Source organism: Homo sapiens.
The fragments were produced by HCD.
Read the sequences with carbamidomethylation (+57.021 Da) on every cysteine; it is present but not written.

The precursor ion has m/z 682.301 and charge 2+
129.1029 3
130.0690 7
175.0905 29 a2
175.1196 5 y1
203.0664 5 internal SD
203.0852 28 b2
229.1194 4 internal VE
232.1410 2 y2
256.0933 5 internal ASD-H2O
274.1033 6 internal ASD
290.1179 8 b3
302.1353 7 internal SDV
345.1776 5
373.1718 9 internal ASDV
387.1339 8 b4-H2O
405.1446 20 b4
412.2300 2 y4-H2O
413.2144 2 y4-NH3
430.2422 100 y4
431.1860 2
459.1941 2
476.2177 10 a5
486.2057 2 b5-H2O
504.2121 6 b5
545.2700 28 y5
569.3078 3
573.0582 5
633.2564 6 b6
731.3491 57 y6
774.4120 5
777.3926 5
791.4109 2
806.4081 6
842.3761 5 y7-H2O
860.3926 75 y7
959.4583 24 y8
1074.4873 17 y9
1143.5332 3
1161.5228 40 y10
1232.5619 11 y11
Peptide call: MASDVEWDPTGR (99%)
Formula: C57H86N16O21S; Theoretical neutral mass: 1362.5874 Da; Intensity explained: 92%; Backbone bonds with an ion: 10 of 11; Protein: Eukaryotic translation initiation factor 3 subunit B (EIF3B, P55884); Protein positions: 653-664; Species: Homo sapiens; Measured neutral mass: 1362.587 Da; Order not shown by the fragments: P9-T10